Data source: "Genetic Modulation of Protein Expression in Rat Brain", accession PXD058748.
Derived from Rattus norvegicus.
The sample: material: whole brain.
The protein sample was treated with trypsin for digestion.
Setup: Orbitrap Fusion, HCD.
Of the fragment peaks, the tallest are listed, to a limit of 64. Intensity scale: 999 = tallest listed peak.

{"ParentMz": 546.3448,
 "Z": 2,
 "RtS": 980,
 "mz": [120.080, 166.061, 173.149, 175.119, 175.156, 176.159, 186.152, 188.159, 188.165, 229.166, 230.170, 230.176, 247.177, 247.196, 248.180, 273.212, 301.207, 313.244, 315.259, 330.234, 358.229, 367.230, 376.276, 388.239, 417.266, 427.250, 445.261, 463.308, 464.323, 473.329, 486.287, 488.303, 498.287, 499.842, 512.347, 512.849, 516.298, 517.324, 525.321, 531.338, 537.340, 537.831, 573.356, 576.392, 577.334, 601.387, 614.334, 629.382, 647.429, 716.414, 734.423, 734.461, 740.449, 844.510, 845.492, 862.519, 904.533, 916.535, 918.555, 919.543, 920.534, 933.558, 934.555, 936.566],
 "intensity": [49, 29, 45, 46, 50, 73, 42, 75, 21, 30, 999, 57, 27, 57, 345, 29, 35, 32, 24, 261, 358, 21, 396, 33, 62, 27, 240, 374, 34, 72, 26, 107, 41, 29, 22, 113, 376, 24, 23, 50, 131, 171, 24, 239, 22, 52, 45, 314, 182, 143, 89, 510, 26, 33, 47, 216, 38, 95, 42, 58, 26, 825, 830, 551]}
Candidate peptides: {"(tmt)-AGSAISK(tmt)": 0.99}
Modifications: a TMT 6/10/11-plex tag on the N-terminus and a TMT 6/10/11-plex tag on K7
Monoisotopic mass: 1090.6752 Da
Share of listed intensity explained: 53%
Bond coverage: 6 of 6
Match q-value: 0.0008
Source protein: DNA-(apurinic or apyrimidinic site) lyase (Neil3, D3ZKJ8)
Species: Rattus norvegicus
Neutral mass: 1090.675 Da
Order taken from the database: none
Fragment matches:
* 230.170 = cleaved tag
* 273.212 = a_1
* 301.207 = b_1
* 330.234 = a_2
* 358.229 = b_2
* 376.276 = y_1
* 417.266 = a_3
* 427.250 = b_3-H2O
* 445.261 = b_3
* 463.308 = y_2
* 488.303 = a_4
* 498.287 = b_4-H2O
* 516.298 = b_4
* 537.340 = prec-H2O²⁺
* 537.831 = prec-NH3²⁺
* 576.392 = y_3
* 601.387 = a_5
* 629.382 = b_5
* 647.429 = y_4
* 716.414 = b_6
* 734.461 = y_5